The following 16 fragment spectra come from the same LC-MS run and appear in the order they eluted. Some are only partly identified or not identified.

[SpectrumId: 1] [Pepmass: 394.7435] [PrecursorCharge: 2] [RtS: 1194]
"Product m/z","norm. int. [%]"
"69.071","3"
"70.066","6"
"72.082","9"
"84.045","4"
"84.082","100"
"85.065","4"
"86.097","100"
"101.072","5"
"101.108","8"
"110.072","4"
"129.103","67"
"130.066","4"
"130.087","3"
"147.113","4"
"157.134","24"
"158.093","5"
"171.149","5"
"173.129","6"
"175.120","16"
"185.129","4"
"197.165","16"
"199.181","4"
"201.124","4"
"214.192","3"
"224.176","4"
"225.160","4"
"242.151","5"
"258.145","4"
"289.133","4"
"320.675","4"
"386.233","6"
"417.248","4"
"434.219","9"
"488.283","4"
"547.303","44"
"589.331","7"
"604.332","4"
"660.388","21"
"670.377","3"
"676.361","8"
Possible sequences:
#1 KLAFPGR (confidence 65%)
Neutral mass: 787.472 Da
Peaks accounted for:
ion	m/z
P immonium	70.066
K-NH3 immonium	84.082
L/I immonium	86.097
a1	101.108
y1-NH3	158.093
y1	175.120
a2	214.192
b2-H2O	224.176
b2-NH3	225.160
precursor-NH3^2	386.233
y5	547.303
y6	660.388

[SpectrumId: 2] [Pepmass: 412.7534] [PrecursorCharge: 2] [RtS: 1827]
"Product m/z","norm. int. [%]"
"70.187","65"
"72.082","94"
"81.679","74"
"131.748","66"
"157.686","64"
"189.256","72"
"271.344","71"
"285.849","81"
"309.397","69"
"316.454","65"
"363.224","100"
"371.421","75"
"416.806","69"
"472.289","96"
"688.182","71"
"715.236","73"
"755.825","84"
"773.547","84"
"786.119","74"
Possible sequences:
#1 VVPGTVPR (confidence 50%)
Neutral mass: 823.492 Da
Peaks accounted for:
ion	m/z
V immonium	72.082
y7^2	363.224
y4	472.289

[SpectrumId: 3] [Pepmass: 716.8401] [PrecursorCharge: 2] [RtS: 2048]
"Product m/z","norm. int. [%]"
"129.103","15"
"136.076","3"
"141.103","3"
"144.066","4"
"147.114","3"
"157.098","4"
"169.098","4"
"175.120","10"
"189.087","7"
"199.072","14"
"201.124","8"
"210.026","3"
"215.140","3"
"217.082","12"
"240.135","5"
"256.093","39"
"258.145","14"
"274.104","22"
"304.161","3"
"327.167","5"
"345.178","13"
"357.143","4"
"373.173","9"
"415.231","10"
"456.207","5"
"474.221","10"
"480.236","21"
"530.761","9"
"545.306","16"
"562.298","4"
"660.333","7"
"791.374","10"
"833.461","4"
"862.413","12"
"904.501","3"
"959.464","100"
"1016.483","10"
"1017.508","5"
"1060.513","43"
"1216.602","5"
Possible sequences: not identified
Neutral mass: 1431.666 Da

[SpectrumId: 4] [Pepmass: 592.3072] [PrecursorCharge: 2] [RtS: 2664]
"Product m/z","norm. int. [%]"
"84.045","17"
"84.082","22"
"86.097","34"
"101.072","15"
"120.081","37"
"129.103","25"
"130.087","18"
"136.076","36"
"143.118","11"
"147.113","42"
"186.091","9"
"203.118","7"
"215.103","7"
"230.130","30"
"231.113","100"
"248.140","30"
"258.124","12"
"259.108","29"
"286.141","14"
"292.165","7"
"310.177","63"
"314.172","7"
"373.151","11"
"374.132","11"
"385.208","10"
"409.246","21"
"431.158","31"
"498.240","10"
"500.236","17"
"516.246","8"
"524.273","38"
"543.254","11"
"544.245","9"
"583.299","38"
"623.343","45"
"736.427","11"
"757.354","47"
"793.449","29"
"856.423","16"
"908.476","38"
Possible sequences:
#1 QFNGLVDVYK via the M+1 peak (confidence 90%)
Modifications: none
Neutral mass: 1182.600 Da (M+1 peak)
Peaks accounted for:
ion	m/z
Q-NH3 immonium	84.045
K-NH3 immonium	84.082
L/I immonium	86.097
a1	101.072
F immonium	120.081
y1-H2O	129.103
y1-NH3	130.087
Y immonium	136.076
y1	147.113
int(VD)	215.103
a2	248.140
b2-H2O	258.124
b2-NH3	259.108
y2-H2O	292.165
y2	310.177
int(VDV)	314.172
b3-NH3	373.151
int(GLVD)	385.208
y3	409.246
y4	524.273
b5-NH3	543.254
precursor-NH3^2	583.299
y5	623.343
y6	736.427
b7-NH3	757.354
y7	793.449
b8-NH3	856.423

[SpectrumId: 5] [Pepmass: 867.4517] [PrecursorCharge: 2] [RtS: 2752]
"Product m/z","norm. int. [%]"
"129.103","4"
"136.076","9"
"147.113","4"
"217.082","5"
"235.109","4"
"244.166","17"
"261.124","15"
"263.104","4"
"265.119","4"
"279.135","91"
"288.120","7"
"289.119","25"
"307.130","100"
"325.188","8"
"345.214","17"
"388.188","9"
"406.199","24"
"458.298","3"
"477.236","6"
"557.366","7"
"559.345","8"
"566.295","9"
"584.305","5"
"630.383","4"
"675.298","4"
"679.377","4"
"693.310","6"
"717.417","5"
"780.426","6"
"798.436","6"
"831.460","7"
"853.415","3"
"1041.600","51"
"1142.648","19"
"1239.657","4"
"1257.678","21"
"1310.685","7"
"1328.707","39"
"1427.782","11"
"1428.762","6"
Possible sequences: unidentified
Neutral mass: 1732.889 Da

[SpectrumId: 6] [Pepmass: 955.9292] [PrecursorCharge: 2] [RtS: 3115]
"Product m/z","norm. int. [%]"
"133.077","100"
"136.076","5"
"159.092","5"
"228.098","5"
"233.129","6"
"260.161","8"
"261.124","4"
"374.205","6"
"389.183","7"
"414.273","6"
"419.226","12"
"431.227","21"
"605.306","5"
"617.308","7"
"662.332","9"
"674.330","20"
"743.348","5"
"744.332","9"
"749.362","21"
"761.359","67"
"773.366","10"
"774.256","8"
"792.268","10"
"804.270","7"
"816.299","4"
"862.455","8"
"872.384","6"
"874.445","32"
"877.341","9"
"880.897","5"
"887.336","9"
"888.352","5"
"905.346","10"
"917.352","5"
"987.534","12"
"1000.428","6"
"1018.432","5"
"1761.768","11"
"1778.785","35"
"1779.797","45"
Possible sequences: no peptide assigned
Neutral mass: 1909.844 Da

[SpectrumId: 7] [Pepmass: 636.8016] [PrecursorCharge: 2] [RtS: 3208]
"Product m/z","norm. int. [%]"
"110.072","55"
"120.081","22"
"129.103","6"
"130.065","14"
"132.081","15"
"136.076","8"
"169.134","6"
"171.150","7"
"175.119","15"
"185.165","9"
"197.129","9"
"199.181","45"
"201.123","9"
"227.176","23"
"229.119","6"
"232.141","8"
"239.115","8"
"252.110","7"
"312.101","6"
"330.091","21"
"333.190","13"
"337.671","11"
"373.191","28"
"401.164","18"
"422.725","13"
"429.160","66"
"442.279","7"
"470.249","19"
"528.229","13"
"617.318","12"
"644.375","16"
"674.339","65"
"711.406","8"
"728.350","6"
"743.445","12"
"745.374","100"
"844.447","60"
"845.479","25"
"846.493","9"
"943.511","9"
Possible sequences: no confident match
Neutral mass: 1271.589 Da

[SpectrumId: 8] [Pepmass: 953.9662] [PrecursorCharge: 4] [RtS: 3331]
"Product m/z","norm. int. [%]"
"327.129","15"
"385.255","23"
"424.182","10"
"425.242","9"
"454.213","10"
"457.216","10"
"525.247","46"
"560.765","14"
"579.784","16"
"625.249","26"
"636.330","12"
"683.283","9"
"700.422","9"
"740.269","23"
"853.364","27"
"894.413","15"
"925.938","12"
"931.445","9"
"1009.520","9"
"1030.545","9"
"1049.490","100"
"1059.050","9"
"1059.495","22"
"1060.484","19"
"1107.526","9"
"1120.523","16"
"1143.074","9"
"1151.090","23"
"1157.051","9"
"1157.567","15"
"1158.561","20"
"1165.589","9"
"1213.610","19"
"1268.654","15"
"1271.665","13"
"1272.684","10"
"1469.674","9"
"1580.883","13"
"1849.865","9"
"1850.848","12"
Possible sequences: no reliable match
Neutral mass: 3811.836 Da

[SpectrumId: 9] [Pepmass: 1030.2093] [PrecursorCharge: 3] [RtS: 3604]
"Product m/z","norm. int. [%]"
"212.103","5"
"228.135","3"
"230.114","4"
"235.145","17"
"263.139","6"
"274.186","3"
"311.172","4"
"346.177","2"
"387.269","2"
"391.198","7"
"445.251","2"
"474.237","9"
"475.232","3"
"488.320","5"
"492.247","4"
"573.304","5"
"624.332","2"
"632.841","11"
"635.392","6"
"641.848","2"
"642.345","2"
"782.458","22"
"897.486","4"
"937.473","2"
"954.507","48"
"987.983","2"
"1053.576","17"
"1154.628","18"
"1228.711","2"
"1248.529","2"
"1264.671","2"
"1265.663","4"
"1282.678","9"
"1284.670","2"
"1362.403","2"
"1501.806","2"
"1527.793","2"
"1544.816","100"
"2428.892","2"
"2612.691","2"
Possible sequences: none found
Neutral mass: 3087.606 Da

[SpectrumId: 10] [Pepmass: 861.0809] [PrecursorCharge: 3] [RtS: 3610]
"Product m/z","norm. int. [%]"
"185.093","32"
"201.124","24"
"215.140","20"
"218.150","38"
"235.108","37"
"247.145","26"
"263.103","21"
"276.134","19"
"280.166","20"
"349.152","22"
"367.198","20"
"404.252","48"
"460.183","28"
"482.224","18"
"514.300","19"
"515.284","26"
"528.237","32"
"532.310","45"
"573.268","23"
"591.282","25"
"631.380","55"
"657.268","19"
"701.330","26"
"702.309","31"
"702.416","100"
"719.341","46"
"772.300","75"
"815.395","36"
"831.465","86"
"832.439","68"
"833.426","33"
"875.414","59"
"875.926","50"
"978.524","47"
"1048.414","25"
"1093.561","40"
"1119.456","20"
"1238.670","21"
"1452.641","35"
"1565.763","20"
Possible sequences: unidentified
Neutral mass: 2580.221 Da

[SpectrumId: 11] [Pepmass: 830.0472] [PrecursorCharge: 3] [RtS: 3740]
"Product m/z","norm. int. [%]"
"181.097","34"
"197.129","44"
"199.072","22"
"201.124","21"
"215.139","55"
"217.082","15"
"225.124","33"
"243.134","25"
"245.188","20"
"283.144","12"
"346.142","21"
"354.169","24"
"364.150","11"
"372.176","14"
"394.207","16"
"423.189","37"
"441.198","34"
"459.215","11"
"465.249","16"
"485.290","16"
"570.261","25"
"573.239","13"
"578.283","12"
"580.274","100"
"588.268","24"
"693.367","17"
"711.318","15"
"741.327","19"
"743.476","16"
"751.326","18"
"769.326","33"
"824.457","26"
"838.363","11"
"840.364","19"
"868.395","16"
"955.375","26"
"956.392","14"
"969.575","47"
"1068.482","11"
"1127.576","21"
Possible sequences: unidentified
Neutral mass: 2487.120 Da

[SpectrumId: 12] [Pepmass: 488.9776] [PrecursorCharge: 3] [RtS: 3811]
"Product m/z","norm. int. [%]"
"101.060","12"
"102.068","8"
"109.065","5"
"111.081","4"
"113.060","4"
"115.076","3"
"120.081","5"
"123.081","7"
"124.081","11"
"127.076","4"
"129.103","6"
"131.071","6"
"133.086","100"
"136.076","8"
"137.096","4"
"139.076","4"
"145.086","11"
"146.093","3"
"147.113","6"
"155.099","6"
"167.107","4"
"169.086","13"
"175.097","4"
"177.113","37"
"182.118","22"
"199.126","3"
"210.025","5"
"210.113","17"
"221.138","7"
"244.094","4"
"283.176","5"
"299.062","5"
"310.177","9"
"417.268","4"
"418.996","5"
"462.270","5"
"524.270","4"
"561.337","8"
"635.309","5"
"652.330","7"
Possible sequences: unknown
Neutral mass: 1463.911 Da

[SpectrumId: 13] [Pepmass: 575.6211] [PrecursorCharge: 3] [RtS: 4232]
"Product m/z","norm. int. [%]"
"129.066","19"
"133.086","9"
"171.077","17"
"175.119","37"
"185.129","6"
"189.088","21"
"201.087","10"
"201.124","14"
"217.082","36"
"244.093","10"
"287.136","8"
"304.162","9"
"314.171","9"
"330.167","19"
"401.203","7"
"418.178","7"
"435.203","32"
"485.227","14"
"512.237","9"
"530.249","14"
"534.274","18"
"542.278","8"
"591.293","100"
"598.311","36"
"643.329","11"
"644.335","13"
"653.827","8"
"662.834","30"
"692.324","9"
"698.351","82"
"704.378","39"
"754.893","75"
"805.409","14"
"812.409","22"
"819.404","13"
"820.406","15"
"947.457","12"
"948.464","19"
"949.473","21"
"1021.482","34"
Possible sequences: unassigned
Neutral mass: 1723.841 Da

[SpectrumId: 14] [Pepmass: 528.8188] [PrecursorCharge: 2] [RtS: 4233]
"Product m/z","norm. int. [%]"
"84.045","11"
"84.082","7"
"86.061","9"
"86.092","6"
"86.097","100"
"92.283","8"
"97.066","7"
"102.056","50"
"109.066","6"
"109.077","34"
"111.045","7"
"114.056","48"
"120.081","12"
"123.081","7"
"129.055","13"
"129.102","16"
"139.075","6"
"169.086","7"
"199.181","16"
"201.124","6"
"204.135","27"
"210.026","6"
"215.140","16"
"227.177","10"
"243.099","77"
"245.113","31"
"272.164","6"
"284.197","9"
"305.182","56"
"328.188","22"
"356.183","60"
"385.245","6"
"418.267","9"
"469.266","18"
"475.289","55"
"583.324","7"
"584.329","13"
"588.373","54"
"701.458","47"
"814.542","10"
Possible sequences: unidentified
Neutral mass: 1055.623 Da

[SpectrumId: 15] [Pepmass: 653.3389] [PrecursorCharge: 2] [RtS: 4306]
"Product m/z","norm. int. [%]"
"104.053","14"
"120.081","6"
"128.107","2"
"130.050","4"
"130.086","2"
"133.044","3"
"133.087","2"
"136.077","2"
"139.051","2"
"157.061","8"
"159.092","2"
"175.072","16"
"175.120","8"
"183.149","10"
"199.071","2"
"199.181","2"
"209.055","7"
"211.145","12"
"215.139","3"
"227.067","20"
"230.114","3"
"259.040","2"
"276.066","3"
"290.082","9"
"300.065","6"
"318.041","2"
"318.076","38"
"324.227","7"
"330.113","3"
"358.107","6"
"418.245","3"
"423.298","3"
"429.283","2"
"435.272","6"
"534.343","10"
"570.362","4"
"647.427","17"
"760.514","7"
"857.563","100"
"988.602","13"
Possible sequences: not identified
Neutral mass: 1304.663 Da

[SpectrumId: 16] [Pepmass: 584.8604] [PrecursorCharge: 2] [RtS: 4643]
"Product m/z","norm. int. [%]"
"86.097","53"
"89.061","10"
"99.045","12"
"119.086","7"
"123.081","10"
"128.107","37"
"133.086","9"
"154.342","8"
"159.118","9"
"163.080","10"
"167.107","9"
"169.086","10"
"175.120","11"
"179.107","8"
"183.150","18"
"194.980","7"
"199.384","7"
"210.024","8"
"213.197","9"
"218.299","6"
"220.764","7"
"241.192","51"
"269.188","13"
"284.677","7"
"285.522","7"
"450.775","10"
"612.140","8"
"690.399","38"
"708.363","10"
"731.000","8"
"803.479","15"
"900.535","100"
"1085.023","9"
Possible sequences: no confident match
Neutral mass: 1167.706 Da

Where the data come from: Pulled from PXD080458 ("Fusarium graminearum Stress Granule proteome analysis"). Origin (species): Fusarium graminearum. Experimental condition: extract: stress granule-enriched fraction. The enzyme used for digestion was trypsin. Data acquired on Q Exactive.